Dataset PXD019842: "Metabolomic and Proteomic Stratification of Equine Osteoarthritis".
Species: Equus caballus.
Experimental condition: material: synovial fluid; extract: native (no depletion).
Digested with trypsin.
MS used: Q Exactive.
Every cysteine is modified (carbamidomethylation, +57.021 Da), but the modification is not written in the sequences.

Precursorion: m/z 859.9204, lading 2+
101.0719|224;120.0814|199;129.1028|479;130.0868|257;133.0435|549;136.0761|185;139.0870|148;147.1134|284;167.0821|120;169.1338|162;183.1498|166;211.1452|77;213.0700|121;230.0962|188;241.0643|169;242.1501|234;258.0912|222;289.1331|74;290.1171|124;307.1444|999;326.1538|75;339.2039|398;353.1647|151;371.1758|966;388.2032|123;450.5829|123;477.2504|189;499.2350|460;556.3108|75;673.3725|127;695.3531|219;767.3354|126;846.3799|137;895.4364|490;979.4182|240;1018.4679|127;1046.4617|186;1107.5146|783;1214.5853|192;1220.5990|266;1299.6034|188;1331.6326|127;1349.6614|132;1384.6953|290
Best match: CPLQLPDAEPVGICK with a sodium ion in place of a proton (+21.982 Da) (unlocalised) - 90%
From protein: Fetuin B (FETUB, F6RRV1); Taxon: Equus caballus; Measured neutral mass: 1717.826 Da
Ion assignments:
ion	m/z
imm(Q)	101.0719
y1-H2O	129.1028
y1-NH3	130.0868
a1	133.0435
y1	147.1134
int. PL-CO	183.1498
int. PL	211.1452
a2	230.0962
int. LQ	242.1501
b2	258.0912
y2-H2O	289.1331
y2-NH3	290.1171
y2	307.1444
int. PLQ	339.2039
b3-H2O	353.1647
b3	371.1758
y4	477.2504
b4	499.2350
y6	673.3725
b8	895.4364
a9	1018.4679
b9	1046.4617
y10	1107.5146
y11	1220.5990
b12	1299.6034
y12-NH3	1331.6326